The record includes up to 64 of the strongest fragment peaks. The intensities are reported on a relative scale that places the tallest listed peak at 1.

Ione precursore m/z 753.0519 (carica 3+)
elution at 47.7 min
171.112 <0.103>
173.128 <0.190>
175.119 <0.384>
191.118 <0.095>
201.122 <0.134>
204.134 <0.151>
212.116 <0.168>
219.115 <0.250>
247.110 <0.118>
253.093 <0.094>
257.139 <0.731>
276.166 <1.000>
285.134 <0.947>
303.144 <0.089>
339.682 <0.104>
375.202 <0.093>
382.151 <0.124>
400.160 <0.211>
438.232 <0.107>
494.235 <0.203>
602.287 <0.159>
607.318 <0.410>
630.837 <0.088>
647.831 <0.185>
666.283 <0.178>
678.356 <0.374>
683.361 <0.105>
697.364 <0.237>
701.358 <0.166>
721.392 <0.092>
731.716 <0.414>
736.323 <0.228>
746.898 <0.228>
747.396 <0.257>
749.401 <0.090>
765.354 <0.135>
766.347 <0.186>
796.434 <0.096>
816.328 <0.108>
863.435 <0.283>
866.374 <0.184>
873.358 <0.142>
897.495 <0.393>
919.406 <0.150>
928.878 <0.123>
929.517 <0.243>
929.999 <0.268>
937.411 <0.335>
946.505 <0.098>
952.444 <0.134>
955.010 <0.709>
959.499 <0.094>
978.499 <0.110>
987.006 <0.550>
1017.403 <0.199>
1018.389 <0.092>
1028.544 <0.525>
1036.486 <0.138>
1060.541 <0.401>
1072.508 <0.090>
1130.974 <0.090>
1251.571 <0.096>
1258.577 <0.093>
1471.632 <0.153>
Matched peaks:
- y1 +R, 175.119
- y2 +T, 276.166
- y6, 666.283
- y7 +V, 765.354
- y19^2, 987.006
- y20^2 +F, 1060.541
- b2 +HF, 285.134
- b3 +N[+0.9840], 400.160
- b12^2, 647.831
- b13^2 +V, 697.364
- b14^2 +V, 746.898
- b15^2 +V, 796.434
- y7-CH4SO, 701.358
- y12-NH3^2, 602.287
- y19-CH4SO^2, 955.010
- y19-NH3^2, 978.499
- y20-CH4SO^2, 1028.544
- b3-H2O, 382.151
- a2, 257.139
- p-CH4SO^3, 731.716
- b14^2 isotope, 747.396
Ranking:
1. HFN[+0.9840]GLLRPTAGEVVVAGM[+15.9949]DTR - very strong
Elemental formula: C97H157N29O31S | Precursor mass error: +0.8 ppm | Cleavages seen: 9 of 20 | Precursor neutral mass: 2256.134 Da

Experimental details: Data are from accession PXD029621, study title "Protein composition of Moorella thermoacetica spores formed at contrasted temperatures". Source species: Moorella thermoacetica ATCC 39073. Digested with trypsin. MS2 spectra: HCD, acquired on Exactive Plus.